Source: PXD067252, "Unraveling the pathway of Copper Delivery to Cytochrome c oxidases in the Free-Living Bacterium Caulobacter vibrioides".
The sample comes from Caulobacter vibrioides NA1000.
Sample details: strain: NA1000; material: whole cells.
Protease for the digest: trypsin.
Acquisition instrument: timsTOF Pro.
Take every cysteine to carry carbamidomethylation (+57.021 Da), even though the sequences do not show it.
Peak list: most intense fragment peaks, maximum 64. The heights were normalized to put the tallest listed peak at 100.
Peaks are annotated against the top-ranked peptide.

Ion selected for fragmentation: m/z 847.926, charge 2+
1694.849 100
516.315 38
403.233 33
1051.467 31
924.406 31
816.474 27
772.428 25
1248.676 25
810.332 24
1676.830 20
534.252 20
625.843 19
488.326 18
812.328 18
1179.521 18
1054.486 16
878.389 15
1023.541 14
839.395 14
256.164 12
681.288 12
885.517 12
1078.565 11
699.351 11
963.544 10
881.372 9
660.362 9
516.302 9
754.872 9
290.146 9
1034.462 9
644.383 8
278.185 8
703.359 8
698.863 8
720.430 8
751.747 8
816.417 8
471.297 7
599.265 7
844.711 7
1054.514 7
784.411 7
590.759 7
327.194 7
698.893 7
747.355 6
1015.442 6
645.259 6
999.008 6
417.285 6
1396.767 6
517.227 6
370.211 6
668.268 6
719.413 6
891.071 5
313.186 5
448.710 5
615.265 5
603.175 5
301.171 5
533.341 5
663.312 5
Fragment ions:
534.25 y5
681.29 y6 +M(+15.99)
810.33 y7 +E
1051.47 y9 +QL
1179.52 y10 +Q
256.16 b3 +LAA
403.23 b4 +F
516.32 b5 +L
644.38 b6 +Q
772.43 b7 +Q
885.52 b8 +L
517.23 y5-NH3
1034.46 y9-NH3
747.36 y13-NH3²⁺
839.40 precursor-NH3²⁺
290.15 int(AAF)
Rank 1: LAAFLQQLEM(+15.99)ESNGK [0.99]
Modifications: oxidation on M10
Bonds covered: 8 of 14
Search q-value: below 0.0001
Observed mass: 1693.837 Da
Order taken from the database: L1-A3, E11-K15
Apparently also in the isolation window: ITSNAEDFPAFIVNR, charge 2, m/z 847.43; its peaks: y6 719.41, y7 816.47, b8 878.39, y8 963.54, y9 1078.57